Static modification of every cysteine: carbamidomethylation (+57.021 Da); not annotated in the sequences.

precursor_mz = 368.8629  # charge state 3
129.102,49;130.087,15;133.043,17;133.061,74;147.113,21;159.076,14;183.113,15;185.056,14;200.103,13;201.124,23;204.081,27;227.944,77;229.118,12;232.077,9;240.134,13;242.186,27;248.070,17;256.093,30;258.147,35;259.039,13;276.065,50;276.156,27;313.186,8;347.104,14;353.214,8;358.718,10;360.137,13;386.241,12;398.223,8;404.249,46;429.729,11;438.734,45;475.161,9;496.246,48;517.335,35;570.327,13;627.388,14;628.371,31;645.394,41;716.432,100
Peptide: LDCAQLKEK
Posterior probability: 99%
PTMs: only the fixed ones | Precursor error: +2.1 ppm | Cleavages seen: 8 of 8 | Protein: 2',3'-cyclic-nucleotide 3'-phosphodiesterase (Cnp, P16330) | Location: 155-163 | Precursor neutral mass: 1103.567 Da | Order not shown by the fragments: none
Ion assignments:
129.102,49 (y_1-H2O);130.087,15 (y_1-NH3);133.043,17 (Imm-C(cam));133.061,74 (?);147.113,21 (y_1);159.076,14 (?);183.113,15 (?);185.056,14 (?);200.103,13 (int. AQ);201.124,23 (a_2);204.081,27 (int. CA-CO);227.944,77 (?);229.118,12 (b_2);232.077,9 (int. CA);240.134,13 (?);242.186,27 (int. LK);248.070,17 (int. DC-CO);256.093,30 (?);258.147,35 (y_2-H2O);259.039,13 (?);276.065,50 (int. DC);276.156,27 (y_2);313.186,8 (int. AQL);347.104,14 (int. DCA);353.214,8 (?);358.718,10 (y_6++);360.137,13 (?);386.241,12 (y_3-H2O);398.223,8 (?);404.249,46 (y_3);429.729,11 (y_7-H2O++);438.734,45 (y_7++);475.161,9 (int. DCAQ);496.246,48 (y_8++);517.335,35 (y_4);570.327,13 (?);627.388,14 (y_5-H2O);628.371,31 (y_5-NH3);645.394,41 (y_5);716.432,100 (y_6)

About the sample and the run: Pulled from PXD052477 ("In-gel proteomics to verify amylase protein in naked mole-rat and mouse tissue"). The study's record names Mus musculus and Heterocephalus glaber. Sample conditions: extract: in-gel tryptic digest. Digested with trypsin. The fragmentation method was HCD, and the measurements were made on Orbitrap Exploris 480.